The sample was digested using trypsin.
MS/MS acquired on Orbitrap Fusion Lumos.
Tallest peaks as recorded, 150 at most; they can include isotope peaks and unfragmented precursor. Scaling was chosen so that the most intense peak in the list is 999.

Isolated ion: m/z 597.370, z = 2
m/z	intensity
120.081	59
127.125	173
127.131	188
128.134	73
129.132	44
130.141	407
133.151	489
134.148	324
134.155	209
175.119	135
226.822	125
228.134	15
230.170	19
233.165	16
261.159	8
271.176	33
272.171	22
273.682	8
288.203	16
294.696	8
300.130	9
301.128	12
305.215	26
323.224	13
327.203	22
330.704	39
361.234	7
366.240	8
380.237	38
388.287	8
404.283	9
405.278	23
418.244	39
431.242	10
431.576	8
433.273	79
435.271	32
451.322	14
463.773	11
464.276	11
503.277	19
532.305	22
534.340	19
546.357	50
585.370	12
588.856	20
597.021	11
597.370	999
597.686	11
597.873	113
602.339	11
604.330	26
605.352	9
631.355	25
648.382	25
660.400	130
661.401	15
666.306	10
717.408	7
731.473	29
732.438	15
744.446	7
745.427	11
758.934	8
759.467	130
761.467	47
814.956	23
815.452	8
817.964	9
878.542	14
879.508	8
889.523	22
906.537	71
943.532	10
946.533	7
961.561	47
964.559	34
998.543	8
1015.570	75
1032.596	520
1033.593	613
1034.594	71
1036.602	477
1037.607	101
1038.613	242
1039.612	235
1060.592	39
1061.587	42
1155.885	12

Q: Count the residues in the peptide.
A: 7 residues long.

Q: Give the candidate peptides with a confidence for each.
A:
  (tmtpro)-QINVFLR, 0.99

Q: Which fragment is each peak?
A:
120.081 imm F
127.125 tag reporter
127.131 tag reporter
128.134 tag reporter
129.132 tag reporter
130.141 tag reporter
133.151 tag reporter
134.148 tag reporter
134.155 tag reporter
175.119 y1
271.176 y2-NH3
288.203 y2
305.215 intact tag
327.203 int. INV
405.278 a1
418.244 y3-NH3
433.273 b1
435.271 y3
534.340 y4
546.357 b2
588.856 prec-NH3 2+
597.370 prec 2+
597.873 prec 2+ M+1
631.355 y5-NH3
648.382 y5
660.400 b3
661.401 b3 M+1
731.473 a4
744.446 y6-NH3
759.467 b4
761.467 y6
878.542 a5
906.537 b5